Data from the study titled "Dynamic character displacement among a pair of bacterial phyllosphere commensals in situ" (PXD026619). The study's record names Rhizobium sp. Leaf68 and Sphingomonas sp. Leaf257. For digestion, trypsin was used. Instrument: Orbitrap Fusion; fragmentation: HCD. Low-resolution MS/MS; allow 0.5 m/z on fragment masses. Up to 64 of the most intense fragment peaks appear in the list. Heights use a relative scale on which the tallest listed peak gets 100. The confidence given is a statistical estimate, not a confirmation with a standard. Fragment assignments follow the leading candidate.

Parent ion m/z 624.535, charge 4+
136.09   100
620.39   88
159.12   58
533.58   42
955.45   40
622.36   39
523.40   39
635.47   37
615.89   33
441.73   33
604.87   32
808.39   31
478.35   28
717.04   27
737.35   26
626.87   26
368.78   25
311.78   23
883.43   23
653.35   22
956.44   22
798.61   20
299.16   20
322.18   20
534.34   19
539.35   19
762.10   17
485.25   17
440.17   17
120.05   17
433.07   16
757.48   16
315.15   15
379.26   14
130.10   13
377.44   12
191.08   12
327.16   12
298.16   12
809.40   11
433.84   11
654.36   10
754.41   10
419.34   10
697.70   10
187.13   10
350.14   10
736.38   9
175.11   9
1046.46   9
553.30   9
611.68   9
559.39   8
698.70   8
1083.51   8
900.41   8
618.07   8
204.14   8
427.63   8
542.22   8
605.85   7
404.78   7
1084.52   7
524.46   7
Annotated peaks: 175.11 is y1, 322.18 is y2, 485.25 is y3, 622.36 is y4, 311.78 is y4++, 737.35 is y5, 808.39 is y6, 404.78 is y6++, 955.45 is y7, 1083.51 is y8, 542.22 is y8++, 635.47 is y9++, 717.04 is y10++, 798.61 is y11++, 900.41 is b8, 440.17 is b4-NH3, 653.35 is b6-NH3, 883.43 is b8-NH3, 523.40 is b9-H2O++, 604.87 is b10-H2O++, 762.10 is b12-H2O++, 478.35 is y7++ or y10+++, 620.39 is p-H2O++++, 120.05 is Imm-F, 136.09 is Imm-Y, 159.12 is Imm-W, 654.36 is b6-NH3 isotope, 809.40 is y6 isotope, 956.44 is y7 isotope
Candidate sequences:
1) QGDRVNTEYYWQFADHYFR (99%)
PTMs: none
Formula: C115H151N31O33
Cleavages seen: 11 of 18
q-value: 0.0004
Order not shown by the fragments: Q1-E8